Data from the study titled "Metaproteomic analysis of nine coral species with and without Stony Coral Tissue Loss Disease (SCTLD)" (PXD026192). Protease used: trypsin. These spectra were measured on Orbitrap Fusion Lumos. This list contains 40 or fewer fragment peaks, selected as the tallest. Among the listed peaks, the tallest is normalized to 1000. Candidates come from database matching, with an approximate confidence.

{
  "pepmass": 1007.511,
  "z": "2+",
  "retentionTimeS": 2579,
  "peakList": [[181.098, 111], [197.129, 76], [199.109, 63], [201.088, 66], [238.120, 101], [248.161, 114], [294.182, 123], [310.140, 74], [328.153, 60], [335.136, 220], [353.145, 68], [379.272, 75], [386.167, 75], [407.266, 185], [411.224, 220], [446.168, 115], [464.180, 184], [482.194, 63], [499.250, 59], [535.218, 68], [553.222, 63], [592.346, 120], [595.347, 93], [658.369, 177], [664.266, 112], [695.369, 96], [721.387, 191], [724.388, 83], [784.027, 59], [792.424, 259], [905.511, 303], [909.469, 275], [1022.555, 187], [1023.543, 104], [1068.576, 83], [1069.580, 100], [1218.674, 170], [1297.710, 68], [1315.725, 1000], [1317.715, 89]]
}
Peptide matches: {"AENGPTEPPVIGQEAIYTK": 0.99}
Modifications: none | Calculated monoisotopic mass: 2013.0055 Da | Explained intensity: 59% | Bond coverage: 9 of 18 | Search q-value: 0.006 | Precursor neutral mass: 2013.007 Da | Residues whose order the peaks leave open: A1-E2, N3-E7, P9-V10, G12-Q13, A15-I16, T18-K19
Peak labels:
mz,ion
248.161,y2 +TK
411.224,y3 +Y
595.347,y5 +AI
724.388,y6 +E
909.469,y8 +GQ
1022.555,y9 +I
1218.674,y11 +PV
1315.725,y12 +P
658.369,y12(2+)
201.088,b2 +AE
1297.710,y12-H2O
553.222,b6-NH3
181.098,int(PT-H2O)
197.129,int(PV)
199.109,int(PT)
294.182,int(PPV)
310.140,int(PTE-H2O)
328.153,int(PTE)
386.167,int(GQEA)
407.266,int(PPVI)
592.346,int(PPVIGQ)